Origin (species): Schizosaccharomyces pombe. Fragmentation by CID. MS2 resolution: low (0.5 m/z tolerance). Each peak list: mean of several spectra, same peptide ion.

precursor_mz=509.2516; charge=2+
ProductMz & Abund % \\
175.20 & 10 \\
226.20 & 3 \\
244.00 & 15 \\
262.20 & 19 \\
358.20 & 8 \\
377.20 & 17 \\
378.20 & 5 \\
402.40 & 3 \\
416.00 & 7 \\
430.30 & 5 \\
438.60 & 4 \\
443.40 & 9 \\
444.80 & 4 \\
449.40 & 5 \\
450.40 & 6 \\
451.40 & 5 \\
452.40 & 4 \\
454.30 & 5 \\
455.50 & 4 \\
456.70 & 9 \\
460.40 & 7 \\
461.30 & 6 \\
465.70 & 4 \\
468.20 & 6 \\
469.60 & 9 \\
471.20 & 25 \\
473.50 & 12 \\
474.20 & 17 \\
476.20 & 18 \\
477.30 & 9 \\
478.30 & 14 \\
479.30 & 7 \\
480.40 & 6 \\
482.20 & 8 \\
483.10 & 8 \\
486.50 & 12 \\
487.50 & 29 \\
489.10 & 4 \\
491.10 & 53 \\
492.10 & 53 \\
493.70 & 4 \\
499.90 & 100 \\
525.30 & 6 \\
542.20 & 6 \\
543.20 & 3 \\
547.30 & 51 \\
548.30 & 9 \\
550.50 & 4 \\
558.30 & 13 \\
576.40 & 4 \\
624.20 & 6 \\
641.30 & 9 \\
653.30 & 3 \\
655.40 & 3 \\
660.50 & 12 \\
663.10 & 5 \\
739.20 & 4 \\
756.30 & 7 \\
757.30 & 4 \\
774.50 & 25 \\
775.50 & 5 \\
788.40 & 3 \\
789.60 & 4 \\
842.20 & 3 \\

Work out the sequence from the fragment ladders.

Precursor: m/z 509.2516; charge: 2+; neutral mass: 1016.489 Da.

y series read C-terminus first; origin at water plus a proton (19.018):
y1 175.20: +156.18 = R
y2 262.20: +87.00 = S
y3 377.20: +115.00 = D
y4 476.20: +99.00 = V
y5 547.30: +71.10 = A
y6 660.50: +113.20 = L/I
y7 774.50: +114.00 = N
Last y -> MH+ (whole peptide): 243.00 = possibly D + K/Q, or E + N, or G + W, or R + S

b series read N-terminus first; origin at a proton (1.007):
b2 244.00: +242.99 = possibly D + K/Q, or E + N, or G + W, or R + S
b3 358.20: +114.20 = N
b4 471.20: +113.00 = L/I
b5 542.20: +71.00 = A
b6 641.30: +99.10 = V
b7 756.30: +115.00 = D
Interval from the last b ion to the full peptide (MH+ less H2O): 243.19 = possibly D + K/Q, or E + N, or G + W, or R + S

Together the steps give <242.99>NLAVDSR, with each open stretch written as its mass. L stands for leucine or isoleucine, which have the same mass.

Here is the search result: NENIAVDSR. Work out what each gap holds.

- NE: calculated 243.086, observed 242.99
Peptide mass: 1016.489 Da (calculated).

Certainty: 99%
Labelled peaks: y_1 = 175.20 | y_2 = 262.20 | y_3 = 377.20 | y_4 = 476.20 | y_5 = 547.30 | y_6 = 660.50 | y_7 = 774.50 | b_2 = 244.00 | b_3 = 358.20 | b_4 = 471.20 | b_5 = 542.20 | b_6 = 641.30 | b_7 = 756.30 | y_8-H2O++ = 443.40 | b_2-H2O = 226.20 | b_4-NH3 = 454.30 | b_5-NH3 = 525.30 | prec-H2O++ = 499.90 | y_3 iso1 = 378.20 | y_5 iso1 = 548.30 | b_7 iso1 = 757.30 | y_7 iso1 = 775.50